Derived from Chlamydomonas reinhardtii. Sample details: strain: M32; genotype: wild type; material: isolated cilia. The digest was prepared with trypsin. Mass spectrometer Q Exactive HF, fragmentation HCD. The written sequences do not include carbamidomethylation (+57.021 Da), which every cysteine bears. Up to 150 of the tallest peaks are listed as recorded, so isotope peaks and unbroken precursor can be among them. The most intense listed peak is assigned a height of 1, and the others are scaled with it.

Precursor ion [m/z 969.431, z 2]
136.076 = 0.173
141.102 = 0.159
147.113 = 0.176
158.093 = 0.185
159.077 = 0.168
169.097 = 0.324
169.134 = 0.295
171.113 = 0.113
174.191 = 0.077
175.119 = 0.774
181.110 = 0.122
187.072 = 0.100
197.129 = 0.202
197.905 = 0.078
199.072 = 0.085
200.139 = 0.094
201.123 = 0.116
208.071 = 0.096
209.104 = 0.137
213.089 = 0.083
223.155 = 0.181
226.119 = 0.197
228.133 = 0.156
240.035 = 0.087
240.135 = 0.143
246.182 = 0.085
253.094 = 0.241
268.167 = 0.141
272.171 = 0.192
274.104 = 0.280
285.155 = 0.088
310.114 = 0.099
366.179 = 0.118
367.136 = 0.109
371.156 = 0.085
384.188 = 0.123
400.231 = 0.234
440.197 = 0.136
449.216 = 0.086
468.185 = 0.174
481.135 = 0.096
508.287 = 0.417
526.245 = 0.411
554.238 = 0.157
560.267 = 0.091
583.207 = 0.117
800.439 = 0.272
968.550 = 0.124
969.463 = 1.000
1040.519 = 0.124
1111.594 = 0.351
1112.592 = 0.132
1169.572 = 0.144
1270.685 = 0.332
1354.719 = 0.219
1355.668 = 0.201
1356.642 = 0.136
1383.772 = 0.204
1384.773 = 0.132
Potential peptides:
- DTGGHDWEGAAFADAYVR (90%)
Modified residues: none | Chemical formula: C85H116N24O29 | Calculated monoisotopic mass: 1936.8340 Da | Intensity explained: 24% | Cleavages seen: 7 of 17 | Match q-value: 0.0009 | Peptide ends: one end was not made by the enzyme
Fragment ions:
- 136.076: Imm-Y
- 158.093: y1-NH3
- 175.119: y1
- 199.072: b2-H2O
- 274.104: b3
- 310.114: int(GHD)
- 367.136: int(GGHD)
- 468.185: b5
- 508.287: y4
- 583.207: b6
- 1040.519: y10
- 1169.572: y11